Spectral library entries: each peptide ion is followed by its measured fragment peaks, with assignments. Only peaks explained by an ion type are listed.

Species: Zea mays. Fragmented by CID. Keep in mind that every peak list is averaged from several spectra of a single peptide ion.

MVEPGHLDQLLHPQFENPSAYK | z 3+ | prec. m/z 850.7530
[731.0254,1.00] (y19(3+))
[1096.0359,0.41] (y19(2+))
[774.0396,0.32] (y20(3+))
[590.7766,0.27] (y10(2+))
[685.8377,0.23] (b12(2+))
[1180.5488,0.23] (y10)
[360.1525,0.17] (b3)
[651.2827,0.14] (b6)
[950.4711,0.13] (y16(2+))
[659.3051,0.12] (y11(2+))
[1160.5560,0.10] (y20(2+))
[844.7385,0.10] (prec-H2O(3+))
[893.9282,0.10] (y15(2+))
[565.2878,0.09] (y5)
[1047.5089,0.09] (y18(2+))
[310.1694,0.09] (y2)
[1121.0269,0.09] (b20(2+))
[231.1114,0.08] (b2)
[1233.6152,0.08] (b11)
[203.1171,0.08] (a2)
[764.3642,0.08] (b7)
[836.4159,0.07] (y14(2+))
[993.4679,0.07] (b17(2+))
[955.4386,0.07] (y8)
[807.0623,0.06] (y21(3+))
[1019.0005,0.06] (y17(2+))
[679.3312,0.06] (y6)
[879.3919,0.06] (b8)
[1202.5547,0.05] (b21(2+))
Certainty: confident, 99%

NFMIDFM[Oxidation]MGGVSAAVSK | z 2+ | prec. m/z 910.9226
[393.1516,1.00] (b3)
[906.4551,0.98] (y10)
[775.4179,0.88] (y9)
[562.3151,0.80] (y6)
[1315.5754,0.56] (y13)
[718.4035,0.39] (y8)
[262.1143,0.39] (b2)
[234.1197,0.37] (a2)
[404.2438,0.36] (y4)
[621.2614,0.35] (b5)
[475.2768,0.26] (y5)
[1200.5658,0.25] (y12)
[915.3552,0.21] (b7)
[878.9046,0.17] (prec-CH4SO(2+))
Certainty: confident, 98%

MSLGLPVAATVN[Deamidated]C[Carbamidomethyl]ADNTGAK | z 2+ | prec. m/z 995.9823
[745.3411,1.00] (y15(2+))
[502.2614,0.99] (b5)
[474.2665,0.59] (a5)
[1489.6765,0.43] (y15)
[951.3725,0.42] (y9)
[389.1791,0.40] (b4)
[484.2543,0.38] (b5-H2O)
[1151.4878,0.32] (y11)
[698.3801,0.32] (b7)
[1293.5585,0.27] (y13)
[1222.5208,0.27] (y12)
[840.4543,0.26] (b9)
[371.2217,0.25] (internal SLGL)
[769.4167,0.22] (b8)
[1050.4340,0.22] (y10)
[836.3426,0.18] (y8)
[1022.5510,0.13] (b11-H2O)
[676.3186,0.13] (y7)
[371.1682,0.13] (b4-H2O)
[1040.5637,0.13] (b11)
[830.3929,0.10] (y17(2+))
[941.5051,0.10] (b10)
Certainty: confident, 98%

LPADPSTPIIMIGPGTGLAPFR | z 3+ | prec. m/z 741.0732
[972.5139,1.00] (y10)
[915.4928,0.93] (y9)
[892.4670,0.75] (b9)
[1005.5496,0.59] (b10)
[660.3734,0.46] (y6)
[682.3317,0.35] (b7)
[1136.5903,0.31] (b11)
[458.2494,0.30] (y9(2+))
[818.4413,0.30] (y8)
[490.2699,0.24] (y4)
[761.4199,0.23] (y7)
[1085.5981,0.23] (y11)
[419.2329,0.17] (y3)
[664.3220,0.16] (b7-H2O)
[603.3504,0.14] (y5)
[486.7601,0.13] (y10(2+))
[449.2424,0.10] (y9-H2O(2+))
[779.3822,0.09] (b8)
[477.7534,0.09] (y10-H2O(2+))
[1216.6335,0.09] (y12)
[609.3502,0.09] (internal PSTPII)
[1249.6678,0.07] (b12)
[864.4695,0.07] (y17(2+))
[397.2020,0.07] (b4)
[1306.6879,0.07] (b13)
[954.4999,0.07] (y10-H2O)
[496.2693,0.06] (internal PSTPI)
[977.5547,0.06] (a10)
Certainty: confident, 99%